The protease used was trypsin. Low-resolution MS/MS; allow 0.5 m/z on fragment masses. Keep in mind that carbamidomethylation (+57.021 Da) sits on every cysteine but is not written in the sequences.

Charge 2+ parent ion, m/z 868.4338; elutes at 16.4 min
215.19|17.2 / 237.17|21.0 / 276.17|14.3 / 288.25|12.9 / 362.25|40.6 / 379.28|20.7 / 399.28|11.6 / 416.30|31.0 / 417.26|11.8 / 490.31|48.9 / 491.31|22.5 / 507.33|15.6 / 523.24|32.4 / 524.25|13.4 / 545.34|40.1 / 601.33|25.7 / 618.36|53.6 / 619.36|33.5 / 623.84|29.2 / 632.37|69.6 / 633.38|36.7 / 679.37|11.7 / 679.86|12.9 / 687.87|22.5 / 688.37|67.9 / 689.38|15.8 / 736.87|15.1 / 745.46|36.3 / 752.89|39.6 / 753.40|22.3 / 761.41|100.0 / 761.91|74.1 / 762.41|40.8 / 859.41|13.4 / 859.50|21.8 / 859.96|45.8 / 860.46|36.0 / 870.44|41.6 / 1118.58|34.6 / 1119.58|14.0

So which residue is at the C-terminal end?
Arginine, i.e. R.

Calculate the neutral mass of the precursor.
1734.853 Da, found by subtracting 1.00728 from the m/z and multiplying the difference by 2.

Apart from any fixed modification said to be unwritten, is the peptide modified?
No reportable modification.

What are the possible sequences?
TLFQQGSDNISEQLR [0.99]

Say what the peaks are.
- 215.19: b2
- 288.25: y2
- 362.25: b3
- 399.28: y3-NH3
- 416.30: y3
- 417.26: y3 13C
- 490.31: b4
- 545.34: y4
- 601.33: b5-NH3
- 618.36: b5
- 623.84: y11++
- 632.37: y5
- 633.38: y5 13C
- 687.87: y12++
- 745.46: y6
- 761.41: y13++
- 1118.58: y10
- 1119.58: y10 13C

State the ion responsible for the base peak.
The identity of the m/z 761.41 peak is y13++: the last 13 residues (FQQGSDNISEQLR), charge 2+.

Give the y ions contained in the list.
y2, y3, y4, y5, y6, y10, y11, y12 and y13.

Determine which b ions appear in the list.
b2, b3, b4 and b5.